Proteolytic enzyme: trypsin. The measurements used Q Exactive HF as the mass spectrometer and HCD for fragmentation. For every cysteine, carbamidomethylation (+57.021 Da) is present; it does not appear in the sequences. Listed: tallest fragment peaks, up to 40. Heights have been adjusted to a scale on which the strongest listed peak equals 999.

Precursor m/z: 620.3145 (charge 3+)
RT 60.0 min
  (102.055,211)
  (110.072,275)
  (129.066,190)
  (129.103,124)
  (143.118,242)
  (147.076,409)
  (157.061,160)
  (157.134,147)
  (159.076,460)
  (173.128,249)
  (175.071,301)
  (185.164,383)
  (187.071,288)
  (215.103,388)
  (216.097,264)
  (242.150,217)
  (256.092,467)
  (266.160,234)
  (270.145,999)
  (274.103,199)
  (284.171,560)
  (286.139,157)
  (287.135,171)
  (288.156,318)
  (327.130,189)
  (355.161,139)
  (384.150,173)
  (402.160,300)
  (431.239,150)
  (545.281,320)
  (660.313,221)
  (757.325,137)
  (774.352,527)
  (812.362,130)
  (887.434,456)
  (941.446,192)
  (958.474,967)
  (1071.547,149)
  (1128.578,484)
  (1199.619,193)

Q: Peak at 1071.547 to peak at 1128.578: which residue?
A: The gap equals 57.031 and corresponds to glycine (G), which has a residue mass of 57.021.

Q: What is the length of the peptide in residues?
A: Length: 18 residues.

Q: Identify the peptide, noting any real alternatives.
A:
#1 SSIVDASAGIALNDNFHK, high

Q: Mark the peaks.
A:
- 110.07: immonium H
- 129.07: internal AG
- 129.10: y1-H2O
- 147.08: a2
- 157.06: b2-H2O
- 159.08: internal AS
- 175.07: b2
- 187.07: internal DA
- 215.10: internal VD
- 216.10: internal SAG
- 242.15: internal AGI
- 256.09: internal DAS-H2O
- 266.16: y2-H2O
- 270.15: b3-H2O
- 274.10: internal DAS
- 284.17: y2
- 286.14: internal VDA
- 287.14: internal ASAG
- 288.16: b3
- 431.24: y3
- 545.28: y4
- 660.31: b7
- 757.33: y6-NH3
- 774.35: y6
- 887.43: y7
- 941.45: y8-NH3
- 958.47: y8
- 1071.55: y9
- 1128.58: y10
- 1199.62: b13